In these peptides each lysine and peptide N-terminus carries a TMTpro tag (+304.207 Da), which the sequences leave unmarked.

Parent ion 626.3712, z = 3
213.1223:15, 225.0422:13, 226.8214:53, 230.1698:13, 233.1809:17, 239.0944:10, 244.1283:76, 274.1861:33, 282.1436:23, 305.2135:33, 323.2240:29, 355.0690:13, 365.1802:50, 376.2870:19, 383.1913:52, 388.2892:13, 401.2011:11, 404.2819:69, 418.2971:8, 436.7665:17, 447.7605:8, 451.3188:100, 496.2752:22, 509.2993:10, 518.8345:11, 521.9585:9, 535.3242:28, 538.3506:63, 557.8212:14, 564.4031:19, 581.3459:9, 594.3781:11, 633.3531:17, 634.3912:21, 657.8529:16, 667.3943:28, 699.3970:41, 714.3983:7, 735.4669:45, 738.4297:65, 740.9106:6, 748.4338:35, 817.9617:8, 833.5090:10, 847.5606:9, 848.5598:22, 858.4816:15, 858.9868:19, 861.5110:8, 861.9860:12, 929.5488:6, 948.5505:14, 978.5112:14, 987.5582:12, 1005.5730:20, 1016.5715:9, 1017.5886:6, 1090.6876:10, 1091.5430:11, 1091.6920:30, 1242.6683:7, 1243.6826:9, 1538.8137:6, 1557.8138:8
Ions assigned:
451.3188 → y1
564.4031 → y2
735.4669 → y4
436.7665 → y5^2
929.5488 → y6
1016.5715 → y7
404.2819 → b1
535.3242 → b2
634.3912 → b3
748.4338 → b4
861.5110 → b5
948.5505 → b6
1005.5730 → b7
987.5582 → b7-H2O
376.2870 → a1
305.2135 → intact tag
Proposed peptides:
1) VMVNLSGHGNIK (prob. 99%)
Formula: C70[13C]14H143N19[15N]4O22S
Calculated monoisotopic mass: 1876.0850 Da
Mass error: +3.6 ppm
Share of listed intensity explained: 32%
Bond coverage: 10 of 11
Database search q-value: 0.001
Protein match: Octaprenyl diphosphate synthase (ispB, Q6MQB9)
Residues: 109-120
Organism: Bdellovibrio bacteriovorus

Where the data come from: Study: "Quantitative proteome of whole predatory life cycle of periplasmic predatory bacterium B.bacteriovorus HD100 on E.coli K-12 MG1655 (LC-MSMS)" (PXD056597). Taxon: Bdellovibrio bacteriovorus HD100. Sample details: strain: HD100 and K-12 MG1655; material: cell pellet; genotype: wild type; medium: Ca/HEPES buffer. The protein sample was treated with trypsin for digestion. Mass spectrometer: Orbitrap Fusion Lumos.